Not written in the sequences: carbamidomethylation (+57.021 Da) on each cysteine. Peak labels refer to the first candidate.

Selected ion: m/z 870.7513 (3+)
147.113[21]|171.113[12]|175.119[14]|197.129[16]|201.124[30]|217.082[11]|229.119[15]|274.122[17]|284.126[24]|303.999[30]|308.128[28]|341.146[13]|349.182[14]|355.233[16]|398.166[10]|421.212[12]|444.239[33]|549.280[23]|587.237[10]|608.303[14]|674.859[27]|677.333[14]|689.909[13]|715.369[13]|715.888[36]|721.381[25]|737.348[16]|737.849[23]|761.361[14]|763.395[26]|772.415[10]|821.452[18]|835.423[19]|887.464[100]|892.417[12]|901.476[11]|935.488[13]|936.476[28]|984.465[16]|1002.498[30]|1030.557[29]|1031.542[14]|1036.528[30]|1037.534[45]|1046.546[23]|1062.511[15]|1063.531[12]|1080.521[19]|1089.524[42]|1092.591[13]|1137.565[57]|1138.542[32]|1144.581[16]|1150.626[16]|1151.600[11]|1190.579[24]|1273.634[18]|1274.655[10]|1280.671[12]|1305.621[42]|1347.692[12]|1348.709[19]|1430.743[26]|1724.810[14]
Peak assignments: 147.113: y1, 549.280: y4, 677.333: y5, 887.464: y7, 444.239: y7++, 1002.498: y8, 1089.524: y9, 1190.579: y10, 737.348: y13++, 229.119: b2, 608.303: b5, 721.381: b6, 835.423: b7, 936.476: b8, 1080.521: b10, 1137.565: b11, 1305.621: b13, 761.361: b15++, 984.465: y8-H2O, 1062.511: b10-H2O, 201.124: a2, 217.082: int(DT), 274.122: int(IC), 284.126: int(PAD), 341.146: int(GPAD), 737.849: y13++ isotope
Shortlist:
* DIIEHLNTSGGPADTSDPLQQ[+0.9840]ICK (prob. 0.40)
* DIIEHLNTSGGPADTSDPLQ[+0.9840]QICK (prob. 0.10)
Too few site-determining ions to place the modification firmly.

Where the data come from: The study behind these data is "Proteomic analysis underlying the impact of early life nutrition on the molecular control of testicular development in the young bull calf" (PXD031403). The analysed material came from Bos taurus. Holstein bull calves were fed a high or moderate plane of nutrition for the first 12 weeks of life. Testes parenchyma proteomes were compared to see how early life nutrition affects testicular development. Experimental condition: material: testes parenchyma. The proteins were cleaved with trypsin. Spectra were recorded on Q Exactive using HCD fragmentation.